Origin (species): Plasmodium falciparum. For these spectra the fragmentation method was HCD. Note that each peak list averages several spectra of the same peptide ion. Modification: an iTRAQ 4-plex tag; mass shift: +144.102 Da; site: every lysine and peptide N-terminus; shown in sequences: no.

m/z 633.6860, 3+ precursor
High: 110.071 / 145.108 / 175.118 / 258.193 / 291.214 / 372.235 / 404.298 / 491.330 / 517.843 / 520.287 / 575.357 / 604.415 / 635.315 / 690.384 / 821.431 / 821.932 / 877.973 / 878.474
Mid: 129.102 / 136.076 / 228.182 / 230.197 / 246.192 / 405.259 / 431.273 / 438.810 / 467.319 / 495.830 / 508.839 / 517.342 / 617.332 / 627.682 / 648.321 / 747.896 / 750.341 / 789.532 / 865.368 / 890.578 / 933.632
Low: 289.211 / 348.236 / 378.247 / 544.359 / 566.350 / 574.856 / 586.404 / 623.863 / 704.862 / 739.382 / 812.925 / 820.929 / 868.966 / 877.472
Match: LFDDDDTGKISLK
Confidence in the match: 99%
Mods: only the fixed ones
Molecular formula: C76[13C]9H139N18[15N]3O27
Theoretical neutral mass: 1898.0362 Da
Matched intensity: 67%
Order not shown by the fragments: none
Annotated peaks:
* 145.108 = tag ion
* 230.197 = a1
* 258.193 = b1
* 291.214 = y1
* 404.298 = y2
* 405.259 = b2
* 431.273 = internal-TGK
* 438.810 = y5^2
* 467.319 = y6^2
* 491.330 = y3
* 508.839 = y7-H2O^2
* 517.843 = y7^2
* 520.287 = b3
* 544.359 = internal-TGKI
* 566.350 = y8-H2O^2
* 575.357 = y8^2
* 586.404 = y4-H2O
* 604.415 = y4
* 623.863 = y9-H2O^2
* 627.682 = prec-H2O^3
* 635.315 = b4
* 648.321 = b9^2
* 690.384 = y10^2
* 704.862 = b10^2
* 747.896 = y11^2
* 750.341 = b5
* 812.925 = y12-NH3^2
* 821.431 = y12^2
* 821.932 = y12^2 M+1
* 865.368 = b6
* 933.632 = y6